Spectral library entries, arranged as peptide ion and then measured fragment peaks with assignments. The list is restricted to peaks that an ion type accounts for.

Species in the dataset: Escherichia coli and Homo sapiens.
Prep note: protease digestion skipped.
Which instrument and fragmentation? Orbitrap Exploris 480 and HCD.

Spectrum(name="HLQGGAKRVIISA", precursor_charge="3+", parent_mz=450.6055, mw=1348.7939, masses=np.array([110.071,159.076,177.087,223.155,251.150,361.198,379.212,424.745,444.606,474.283,493.256,522.312,530.823,587.366,621.870,630.882]), heights=np.array([0.762,0.133,1.000,0.472,0.718,0.162,0.061,0.099,0.064,0.232,0.059,0.067,0.897,0.432,0.061,0.178]), ion=["immonium H","y_2-H2O","y_2","a_2","b_2","b_3-H2O","b_3","b_8^2","parent-H2O^3","b_9^2","b_5","b_10-NH3^2","b_10^2","b_11^2","b_12-H2O^2","b_12^2"])
Confidence: almost certain

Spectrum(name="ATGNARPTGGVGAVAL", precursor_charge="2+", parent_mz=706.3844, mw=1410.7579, masses=np.array([132.102,143.118,145.098,171.113,173.092,203.140,228.134,299.170,442.228,491.758,511.262,520.268,546.782,555.786,571.294,596.317,605.320,643.378,697.381,769.396,826.412,883.439,954.509,982.507,1039.529,1082.572,1093.543,1110.566,1181.637,1209.635,1239.679,1280.682]), heights=np.array([0.119,0.081,0.042,0.177,0.077,0.253,0.090,0.038,0.037,0.065,0.134,0.586,0.135,0.482,0.110,0.036,0.087,0.051,0.088,0.045,0.038,0.125,0.126,0.188,0.259,0.200,0.041,1.000,0.224,0.266,0.037,0.052]), ion=["y_1","AV-CO internal","a_2","AV internal","b_2","y_2","VGA internal","GAVA internal","b_10^2","b_11^2","b_12-H2O^2","b_12^2","b_13-H2O^2","b_13^2","b_6","b_14-H2O^2","b_14^2","y_8","parent-H2O^2","b_8","b_9","b_10","a_11","b_11","b_12","a_13","b_13-NH3","b_13","a_14","b_14","y_14","b_15"])
Confidence: almost certain

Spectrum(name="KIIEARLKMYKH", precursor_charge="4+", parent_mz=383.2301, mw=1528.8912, masses=np.array([110.071,129.114,136.076,156.077,225.161,284.174,349.536,378.975,379.226,430.244,447.237,523.802,588.324,644.867,711.456]), heights=np.array([0.416,0.074,0.169,1.000,0.098,0.089,0.142,0.302,0.319,0.152,0.098,0.142,0.434,0.342,0.103]), ion=["immonium H","immonium R","immonium Y","y_1","b_2-NH3","y_2","y_8^3","parent-NH3^4","parent-NH3^4 M+1","y_10^3","y_3","y_8^2","y_9^2","y_10^2","b_6"])
Confidence: almost certain